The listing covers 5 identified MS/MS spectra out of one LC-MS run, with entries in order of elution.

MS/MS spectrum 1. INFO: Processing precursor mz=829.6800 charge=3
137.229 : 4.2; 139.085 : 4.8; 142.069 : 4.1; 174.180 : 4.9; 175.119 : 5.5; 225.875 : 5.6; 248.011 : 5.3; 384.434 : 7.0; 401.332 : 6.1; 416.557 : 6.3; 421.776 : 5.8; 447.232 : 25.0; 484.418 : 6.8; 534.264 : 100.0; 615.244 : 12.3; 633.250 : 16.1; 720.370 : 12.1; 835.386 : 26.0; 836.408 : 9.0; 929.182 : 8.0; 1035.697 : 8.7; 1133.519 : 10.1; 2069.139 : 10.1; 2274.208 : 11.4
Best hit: GTMDDISQEEGSSQGEDSVSGSQR selected as M+1 (0.90)
Marked peaks:
175.12  y1
447.23  y4
534.26  y5
615.24  b6-H2O
633.25  b6
720.37  y7
835.39  y8

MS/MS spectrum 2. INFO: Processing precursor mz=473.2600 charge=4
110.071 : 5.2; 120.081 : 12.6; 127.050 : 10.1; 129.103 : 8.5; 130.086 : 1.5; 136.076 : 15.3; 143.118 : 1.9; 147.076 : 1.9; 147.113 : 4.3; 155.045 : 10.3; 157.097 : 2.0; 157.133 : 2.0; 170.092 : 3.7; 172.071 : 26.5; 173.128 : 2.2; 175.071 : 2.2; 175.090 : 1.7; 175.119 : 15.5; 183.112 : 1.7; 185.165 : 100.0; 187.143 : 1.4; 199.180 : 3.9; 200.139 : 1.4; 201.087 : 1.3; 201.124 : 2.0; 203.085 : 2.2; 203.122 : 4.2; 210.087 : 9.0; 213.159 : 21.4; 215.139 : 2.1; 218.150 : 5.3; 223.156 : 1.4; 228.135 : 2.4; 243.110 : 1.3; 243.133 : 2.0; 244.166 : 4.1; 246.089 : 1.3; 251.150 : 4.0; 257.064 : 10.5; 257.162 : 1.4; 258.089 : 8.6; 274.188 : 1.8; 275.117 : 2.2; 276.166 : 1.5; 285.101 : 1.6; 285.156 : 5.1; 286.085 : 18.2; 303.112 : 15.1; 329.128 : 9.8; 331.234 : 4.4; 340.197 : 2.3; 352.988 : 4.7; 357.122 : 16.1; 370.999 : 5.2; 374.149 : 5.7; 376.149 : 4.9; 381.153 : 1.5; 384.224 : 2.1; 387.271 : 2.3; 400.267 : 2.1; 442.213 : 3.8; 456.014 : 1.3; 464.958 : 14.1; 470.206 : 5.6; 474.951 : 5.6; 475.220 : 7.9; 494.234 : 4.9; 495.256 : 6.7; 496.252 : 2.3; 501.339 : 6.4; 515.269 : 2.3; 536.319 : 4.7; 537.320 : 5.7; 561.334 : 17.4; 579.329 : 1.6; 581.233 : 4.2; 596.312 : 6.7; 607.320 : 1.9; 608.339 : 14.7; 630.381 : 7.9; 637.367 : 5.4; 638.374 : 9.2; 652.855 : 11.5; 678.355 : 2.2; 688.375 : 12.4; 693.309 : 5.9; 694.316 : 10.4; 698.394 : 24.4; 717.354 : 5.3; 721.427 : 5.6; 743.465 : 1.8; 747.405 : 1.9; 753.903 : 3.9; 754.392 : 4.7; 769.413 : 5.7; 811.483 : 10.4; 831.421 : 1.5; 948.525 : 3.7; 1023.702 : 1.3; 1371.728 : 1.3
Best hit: VIGNMALNEHLHSSIVR (0.90)
Marked peaks:
110.07  Imm-H
175.12  y1
185.17  a2
213.16  b2
257.16  y2-NH3
274.19  y2
285.16  int(IGN)
303.11  int(GNM)
374.15  int(GNMA)
381.15  int(NEH)
384.22  b4
387.27  y3
494.23  int(LNEH)
515.27  b5
561.33  y5
596.31  y10^2
652.86  y11^2
688.38  y12^2
698.39  y6
753.90  y13^2
811.48  y7
948.53  y8

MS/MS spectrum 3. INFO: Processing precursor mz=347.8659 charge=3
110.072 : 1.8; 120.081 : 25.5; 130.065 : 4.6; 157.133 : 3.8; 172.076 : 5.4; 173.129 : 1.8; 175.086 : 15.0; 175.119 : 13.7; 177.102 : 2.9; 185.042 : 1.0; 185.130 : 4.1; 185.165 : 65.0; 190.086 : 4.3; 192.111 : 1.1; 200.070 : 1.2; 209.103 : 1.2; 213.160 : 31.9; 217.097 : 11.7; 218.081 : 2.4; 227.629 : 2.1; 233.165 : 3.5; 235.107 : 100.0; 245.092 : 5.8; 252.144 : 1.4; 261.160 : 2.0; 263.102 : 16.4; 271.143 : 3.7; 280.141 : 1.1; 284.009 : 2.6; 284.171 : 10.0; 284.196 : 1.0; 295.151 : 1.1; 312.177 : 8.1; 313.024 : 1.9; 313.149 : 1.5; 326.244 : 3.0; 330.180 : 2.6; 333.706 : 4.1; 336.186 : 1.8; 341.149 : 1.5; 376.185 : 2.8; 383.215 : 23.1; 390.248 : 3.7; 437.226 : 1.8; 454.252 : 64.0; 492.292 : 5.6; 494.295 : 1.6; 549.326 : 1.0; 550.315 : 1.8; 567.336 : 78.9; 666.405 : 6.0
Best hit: N(deam)FLVLAAHR (0.99)
Marked peaks:
110.07  Imm-H
120.08  Imm-F
157.13  int(LA-CO)
175.12  y1
185.13  int(LA)
185.17  int(LV-CO)
192.11  y3^2
209.10  int(AH)
213.16  int(LV)
227.63  y4^2
233.17  int(FL-CO)
235.11  a2
245.09  b2-H2O
261.16  int(FL)
263.10  b2
280.14  int(AAH)
284.17  y5^2
284.20  int(VLA)
295.15  y2-NH3
312.18  y2
326.24  int(LVL)
333.71  y6^2
376.19  b3
383.22  y3
390.25  y7^2
437.23  y4-NH3
454.25  y4
550.32  y5-NH3
567.34  y5
666.41  y6

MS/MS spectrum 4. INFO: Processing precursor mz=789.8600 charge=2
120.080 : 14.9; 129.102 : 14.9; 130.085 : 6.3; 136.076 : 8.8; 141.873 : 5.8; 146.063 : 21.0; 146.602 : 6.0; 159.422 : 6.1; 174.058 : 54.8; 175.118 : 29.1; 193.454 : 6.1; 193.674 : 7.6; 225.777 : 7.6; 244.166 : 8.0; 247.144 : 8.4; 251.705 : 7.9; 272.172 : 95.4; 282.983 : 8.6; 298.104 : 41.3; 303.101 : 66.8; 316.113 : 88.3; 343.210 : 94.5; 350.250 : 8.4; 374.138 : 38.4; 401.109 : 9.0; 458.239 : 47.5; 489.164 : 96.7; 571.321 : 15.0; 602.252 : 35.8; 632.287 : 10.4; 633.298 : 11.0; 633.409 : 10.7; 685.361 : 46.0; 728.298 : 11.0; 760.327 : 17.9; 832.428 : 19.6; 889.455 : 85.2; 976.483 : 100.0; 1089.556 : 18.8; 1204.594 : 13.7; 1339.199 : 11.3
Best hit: (carb)-MEADLSGFNIDAPR (0.90)
Marked peaks:
120.08  Imm-F
175.12  y1
272.17  y2
298.10  int(EAD-H2O)
316.11  int(EAD)
343.21  y3
458.24  y4
571.32  y5
685.36  y6
832.43  y7
889.46  y8
976.48  y9
1089.56  y10
1204.59  y11

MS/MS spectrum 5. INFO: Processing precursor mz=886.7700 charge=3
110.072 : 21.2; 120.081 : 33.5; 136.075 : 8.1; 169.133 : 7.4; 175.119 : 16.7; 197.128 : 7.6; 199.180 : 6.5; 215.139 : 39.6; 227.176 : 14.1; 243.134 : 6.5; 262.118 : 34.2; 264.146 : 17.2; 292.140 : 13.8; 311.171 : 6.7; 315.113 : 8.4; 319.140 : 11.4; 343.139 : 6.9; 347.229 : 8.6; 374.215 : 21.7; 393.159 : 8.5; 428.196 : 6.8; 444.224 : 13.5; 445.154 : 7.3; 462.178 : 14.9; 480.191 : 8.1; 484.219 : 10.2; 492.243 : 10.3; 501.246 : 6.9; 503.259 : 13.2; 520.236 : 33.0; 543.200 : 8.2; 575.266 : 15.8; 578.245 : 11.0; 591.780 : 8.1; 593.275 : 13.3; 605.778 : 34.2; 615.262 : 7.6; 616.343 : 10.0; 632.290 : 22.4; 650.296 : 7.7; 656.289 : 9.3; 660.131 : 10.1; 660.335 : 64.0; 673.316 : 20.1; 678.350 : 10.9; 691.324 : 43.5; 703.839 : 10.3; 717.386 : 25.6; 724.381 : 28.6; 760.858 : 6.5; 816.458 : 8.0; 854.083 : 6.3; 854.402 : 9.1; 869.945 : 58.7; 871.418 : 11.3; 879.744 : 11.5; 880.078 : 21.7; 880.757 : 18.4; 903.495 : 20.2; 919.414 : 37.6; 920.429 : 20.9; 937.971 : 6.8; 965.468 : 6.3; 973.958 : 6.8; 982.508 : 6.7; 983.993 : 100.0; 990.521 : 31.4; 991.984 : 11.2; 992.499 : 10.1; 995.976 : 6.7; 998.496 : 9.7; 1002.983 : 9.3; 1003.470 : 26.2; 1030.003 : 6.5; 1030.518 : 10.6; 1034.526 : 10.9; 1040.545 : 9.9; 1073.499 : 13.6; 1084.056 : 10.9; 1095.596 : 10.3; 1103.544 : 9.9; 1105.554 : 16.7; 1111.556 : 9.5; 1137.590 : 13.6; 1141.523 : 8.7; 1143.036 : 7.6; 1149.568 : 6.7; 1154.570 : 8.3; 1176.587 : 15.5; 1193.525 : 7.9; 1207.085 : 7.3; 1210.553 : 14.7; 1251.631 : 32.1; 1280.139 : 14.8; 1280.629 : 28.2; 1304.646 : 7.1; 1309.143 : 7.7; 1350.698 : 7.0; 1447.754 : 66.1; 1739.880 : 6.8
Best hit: (ac)-GFNMSIPMPGHPVNFSSVTLEQAR (0.90)
Marked peaks:
110.07  Imm-H
120.08  Imm-F
175.12  y1
292.14  int(PGH)
311.17  int(PVN)
343.14  b3-H2O
374.22  y3
393.16  int(FNM)
480.19  int(FNMS)
503.26  y4
520.24  int(PMPGH)
616.34  y5
717.39  y6
724.38  y13^2
816.46  y7
869.95  y16^2
880.76  precursor-H2O^3
903.50  y8
983.99  y18^2
990.52  y9
1040.55  y19^2
1084.06  y20^2
1137.59  y10
1143.04  b21^2
1149.57  y21^2
1193.53  b11-H2O
1207.09  b22^2
1251.63  y11
1280.14  y23^2
1350.70  y12
1447.75  y13

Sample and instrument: Sample from Homo sapiens. Proteins were proteolysed with trypsin. Precursors were fragmented using HCD.